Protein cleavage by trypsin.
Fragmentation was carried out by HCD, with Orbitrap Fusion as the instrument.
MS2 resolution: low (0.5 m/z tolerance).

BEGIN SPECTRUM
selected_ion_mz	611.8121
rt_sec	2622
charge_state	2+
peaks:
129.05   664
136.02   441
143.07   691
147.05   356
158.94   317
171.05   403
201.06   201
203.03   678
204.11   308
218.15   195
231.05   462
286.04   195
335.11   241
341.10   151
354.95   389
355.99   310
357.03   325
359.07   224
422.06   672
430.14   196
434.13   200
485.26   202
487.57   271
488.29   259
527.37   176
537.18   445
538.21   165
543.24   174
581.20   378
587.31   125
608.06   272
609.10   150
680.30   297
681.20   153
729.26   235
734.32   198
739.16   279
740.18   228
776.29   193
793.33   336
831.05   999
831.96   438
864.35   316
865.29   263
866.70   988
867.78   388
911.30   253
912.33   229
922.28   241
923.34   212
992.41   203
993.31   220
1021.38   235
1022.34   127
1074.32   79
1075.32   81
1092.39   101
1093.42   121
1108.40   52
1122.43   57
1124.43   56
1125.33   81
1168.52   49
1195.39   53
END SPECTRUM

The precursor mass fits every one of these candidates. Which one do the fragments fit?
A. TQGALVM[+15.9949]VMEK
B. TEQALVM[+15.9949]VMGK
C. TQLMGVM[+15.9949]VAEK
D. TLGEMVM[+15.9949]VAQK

Answer: B
How many b and y ions does each candidate match? 3 for A, 14 for B, 2 for C and 1 for D.

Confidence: secure
Labelled peaks: [(203.03, "a(2)"), (129.05, "y(1)-H2O"), (231.05, "b(2)"), (581.20, "y(5)"), (147.05, "y(1)"), (793.33, "y(7)"), (864.35, "y(8)"), (204.11, "y(2)"), (680.30, "y(6)"), (335.11, "y(3)"), (359.07, "b(3)"), (992.41, "y(9)"), (434.13, "y(4)"), (430.14, "b(4)"), (543.24, "b(5)"), (681.20, "y(6) 13C"), (341.10, "b(3)-H2O")]